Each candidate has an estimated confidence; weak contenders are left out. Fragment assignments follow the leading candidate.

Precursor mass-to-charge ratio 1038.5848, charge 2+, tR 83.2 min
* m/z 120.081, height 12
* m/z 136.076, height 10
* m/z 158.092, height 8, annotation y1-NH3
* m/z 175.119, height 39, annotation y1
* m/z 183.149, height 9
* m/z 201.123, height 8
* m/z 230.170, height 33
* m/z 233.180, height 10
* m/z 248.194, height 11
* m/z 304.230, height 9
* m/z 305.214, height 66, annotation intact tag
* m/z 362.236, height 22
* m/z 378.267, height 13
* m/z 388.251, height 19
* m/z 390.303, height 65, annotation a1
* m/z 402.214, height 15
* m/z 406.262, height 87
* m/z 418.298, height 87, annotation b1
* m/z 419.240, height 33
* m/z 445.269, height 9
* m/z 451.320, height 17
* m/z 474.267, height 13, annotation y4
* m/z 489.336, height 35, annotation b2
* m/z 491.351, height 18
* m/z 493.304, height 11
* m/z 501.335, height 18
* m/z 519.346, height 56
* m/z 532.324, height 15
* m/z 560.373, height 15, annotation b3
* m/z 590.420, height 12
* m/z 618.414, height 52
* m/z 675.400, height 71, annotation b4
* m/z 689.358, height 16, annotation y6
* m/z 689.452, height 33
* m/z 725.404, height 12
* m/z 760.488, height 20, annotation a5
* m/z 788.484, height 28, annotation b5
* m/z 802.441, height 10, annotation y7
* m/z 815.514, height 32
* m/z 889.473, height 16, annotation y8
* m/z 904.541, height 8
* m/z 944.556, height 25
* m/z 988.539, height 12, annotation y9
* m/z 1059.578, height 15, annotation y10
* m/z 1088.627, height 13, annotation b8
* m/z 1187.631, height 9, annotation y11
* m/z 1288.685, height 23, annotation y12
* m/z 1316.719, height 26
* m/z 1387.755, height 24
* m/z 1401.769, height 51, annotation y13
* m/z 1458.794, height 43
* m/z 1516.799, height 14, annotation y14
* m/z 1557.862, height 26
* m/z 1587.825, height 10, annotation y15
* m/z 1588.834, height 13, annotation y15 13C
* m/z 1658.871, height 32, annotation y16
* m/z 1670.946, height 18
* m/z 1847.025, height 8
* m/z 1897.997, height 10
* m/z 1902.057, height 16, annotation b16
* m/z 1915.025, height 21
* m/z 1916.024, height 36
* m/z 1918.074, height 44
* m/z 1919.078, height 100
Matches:
  [+304.2071]-IAADITQAVSLSQGLER | 0.99
Mods: a TMTpro tag on the N-terminus
Formula: C83[13C]7H155N23[15N]2O30
Error: +0.2 ppm
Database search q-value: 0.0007

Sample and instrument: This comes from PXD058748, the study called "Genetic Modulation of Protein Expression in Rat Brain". Biological source: Rattus norvegicus. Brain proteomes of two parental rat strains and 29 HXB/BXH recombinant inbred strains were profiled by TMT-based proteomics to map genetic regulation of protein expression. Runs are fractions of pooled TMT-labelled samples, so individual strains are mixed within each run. Recorded for this sample: material: whole brain. Protein digestion was performed with trypsin. Fragmentation by HCD; spectra measured on Orbitrap Fusion.